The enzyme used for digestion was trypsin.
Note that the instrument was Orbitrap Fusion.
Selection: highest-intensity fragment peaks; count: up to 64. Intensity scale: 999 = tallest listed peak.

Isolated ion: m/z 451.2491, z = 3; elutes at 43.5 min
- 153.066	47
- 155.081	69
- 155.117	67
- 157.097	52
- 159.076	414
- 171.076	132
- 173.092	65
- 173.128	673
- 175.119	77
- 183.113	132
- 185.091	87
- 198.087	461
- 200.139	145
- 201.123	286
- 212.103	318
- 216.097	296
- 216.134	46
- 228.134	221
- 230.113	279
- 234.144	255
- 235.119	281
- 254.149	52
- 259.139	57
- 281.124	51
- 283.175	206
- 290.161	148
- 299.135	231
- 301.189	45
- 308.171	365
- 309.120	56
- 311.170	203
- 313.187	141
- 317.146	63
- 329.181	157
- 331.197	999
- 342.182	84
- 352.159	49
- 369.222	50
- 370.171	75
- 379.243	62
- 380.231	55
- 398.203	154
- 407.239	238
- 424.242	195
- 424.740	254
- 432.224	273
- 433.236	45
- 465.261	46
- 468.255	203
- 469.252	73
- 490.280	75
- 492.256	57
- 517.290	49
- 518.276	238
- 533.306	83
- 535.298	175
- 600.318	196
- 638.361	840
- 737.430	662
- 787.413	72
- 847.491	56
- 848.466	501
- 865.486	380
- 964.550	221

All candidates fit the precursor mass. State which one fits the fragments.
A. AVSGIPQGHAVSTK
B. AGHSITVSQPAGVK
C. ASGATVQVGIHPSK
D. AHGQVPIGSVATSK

ASGATVQVGIHPSK, candidate C.

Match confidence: secure, 99%
Ion assignments: 155.081 [AT-18 internal]; 157.097 [y3-18^2]; 159.076 [b2]; 173.092 [AT internal]; 173.128 [TV-28 internal]; 183.113 [TV-18 internal]; 185.091 [PS internal]; 198.087 [b3-18]; 200.139 [VQ-28 internal]; 201.123 [TV internal]; 212.103 [GAT-18 internal]; 216.097 [b3]; 216.134 [y2-18]; 228.134 [VQ internal]; 230.113 [GAT internal]; 234.144 [y2]; 235.119 [HP internal]; 308.171 [GIH internal]; 311.170 [y6-17^2]; 313.187 [y3-18]; 317.146 [SGAT internal]; 329.181 [TVQ internal]; 331.197 [y3]; 369.222 [y7^2]; 370.171 [b5-18]; 407.239 [VGIH internal]; 424.242 [y8-18^2]; 468.255 [y4]; 533.306 [y10^2]; 638.361 [y6]; 737.430 [y7]; 848.466 [y8-17]; 865.486 [y8]; 964.550 [y9]